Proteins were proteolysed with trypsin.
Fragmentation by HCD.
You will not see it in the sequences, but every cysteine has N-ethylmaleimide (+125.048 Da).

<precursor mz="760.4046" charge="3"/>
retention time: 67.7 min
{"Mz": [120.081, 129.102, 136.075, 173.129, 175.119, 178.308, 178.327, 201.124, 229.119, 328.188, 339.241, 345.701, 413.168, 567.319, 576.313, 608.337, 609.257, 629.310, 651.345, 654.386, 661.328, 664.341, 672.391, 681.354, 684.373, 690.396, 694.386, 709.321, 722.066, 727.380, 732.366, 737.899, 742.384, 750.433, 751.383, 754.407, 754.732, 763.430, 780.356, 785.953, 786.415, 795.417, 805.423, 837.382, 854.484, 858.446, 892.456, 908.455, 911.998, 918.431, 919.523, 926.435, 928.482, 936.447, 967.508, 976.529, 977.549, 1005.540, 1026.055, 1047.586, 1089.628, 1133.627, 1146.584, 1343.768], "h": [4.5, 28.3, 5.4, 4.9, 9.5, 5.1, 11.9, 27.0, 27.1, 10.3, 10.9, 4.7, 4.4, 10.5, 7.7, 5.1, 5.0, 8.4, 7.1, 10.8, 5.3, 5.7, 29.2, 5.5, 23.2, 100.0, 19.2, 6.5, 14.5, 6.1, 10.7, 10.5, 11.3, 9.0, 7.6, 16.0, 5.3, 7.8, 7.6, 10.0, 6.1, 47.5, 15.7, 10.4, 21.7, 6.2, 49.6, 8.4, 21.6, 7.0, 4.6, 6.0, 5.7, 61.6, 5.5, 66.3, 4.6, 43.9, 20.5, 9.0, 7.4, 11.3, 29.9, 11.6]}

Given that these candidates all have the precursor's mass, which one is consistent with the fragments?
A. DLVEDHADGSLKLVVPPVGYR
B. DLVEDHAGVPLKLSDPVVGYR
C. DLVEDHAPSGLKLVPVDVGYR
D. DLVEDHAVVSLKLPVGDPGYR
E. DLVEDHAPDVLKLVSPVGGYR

Answer B: DLVEDHAGVPLKLSDPVVGYR. Matches among the b and y ions: 11 for A, 26 for B, 14 for C, 11 for D and 11 for E.

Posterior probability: 99%
Peak labels:
- imm Y, 136.075
- y1, 175.119
- a2, 201.124
- b2, 229.119
- b3, 328.188
- internal-PLK, 339.241
- y6++, 345.701
- y10++, 567.319
- y5-NH3, 576.313
- y18+++, 651.345
- internal-PLKLSD, 654.386
- y12++, 672.391
- y19+++, 684.373
- y6, 690.396
- b13++, 694.386
- b6, 709.321
- y20+++, 722.066
- b14++, 737.899
- y14++, 750.433
- p-H2O+++, 754.407
- p-NH3+++, 754.732
- b7, 780.356
- y15++, 785.953
- b15-H2O++, 786.415
- b15++, 795.417
- y7, 805.423
- b8, 837.382
- y16++, 854.484
- y8, 892.456
- a9, 908.455
- y17++, 911.998
- b9-H2O, 918.431
- b9, 936.447
- y18-H2O++, 967.508
- y18++, 976.529
- y9, 1005.540
- y19++, 1026.055
- y10, 1133.627
- b11, 1146.584
- y12, 1343.768